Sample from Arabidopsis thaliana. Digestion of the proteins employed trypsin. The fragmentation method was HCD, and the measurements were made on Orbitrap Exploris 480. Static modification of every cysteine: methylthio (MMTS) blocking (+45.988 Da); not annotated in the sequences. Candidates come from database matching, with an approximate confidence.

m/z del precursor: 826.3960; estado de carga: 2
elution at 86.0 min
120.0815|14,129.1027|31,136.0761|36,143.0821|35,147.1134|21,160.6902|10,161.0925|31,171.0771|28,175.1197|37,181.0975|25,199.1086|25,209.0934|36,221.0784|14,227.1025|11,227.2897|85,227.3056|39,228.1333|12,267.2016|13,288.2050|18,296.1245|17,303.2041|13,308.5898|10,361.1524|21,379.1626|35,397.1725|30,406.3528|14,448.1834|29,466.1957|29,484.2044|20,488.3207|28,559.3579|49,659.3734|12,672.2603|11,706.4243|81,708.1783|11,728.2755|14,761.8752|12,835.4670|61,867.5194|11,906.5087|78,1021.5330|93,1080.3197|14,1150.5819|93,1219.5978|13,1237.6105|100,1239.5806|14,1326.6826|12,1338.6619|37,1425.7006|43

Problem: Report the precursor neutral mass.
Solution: 1650.777 Da, calculated as (m/z − 1.00728) × 2.

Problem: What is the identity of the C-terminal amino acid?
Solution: Arginine, symbol R.

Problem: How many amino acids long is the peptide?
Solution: Residue count: 15.

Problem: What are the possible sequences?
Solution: EPSTSEDAEFASILR (99%)

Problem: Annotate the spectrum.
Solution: {"1237.6105": "y11", "1150.5819": "y10", "1021.5330": "y9", "706.4243": "y6", "906.5087": "y8", "835.4670": "y7", "559.3579": "y5", "1425.7006": "y13", "175.1197": "y1", "1338.6619": "y12", "209.0934": "b2-H2O", "397.1725": "b4-H2O", "488.3207": "y4", "199.1086": "a2", "484.2044": "b5-H2O", "288.2050": "y2", "296.1245": "b3-H2O", "728.2755": "b7-H2O", "120.0815": "immonium F", "1219.5978": "y11-H2O", "761.8752": "y14++", "227.1025": "b2"}

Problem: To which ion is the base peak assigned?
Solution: The peak at m/z 1237.6105 comes from y11, that is, the last 11 residues (SEDAEFASILR), charge 1+.

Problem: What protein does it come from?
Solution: Retinal-binding protein (TOPTELOMERE.1, F4K7W6), residues 99 to 113 (shared; other genes: 3).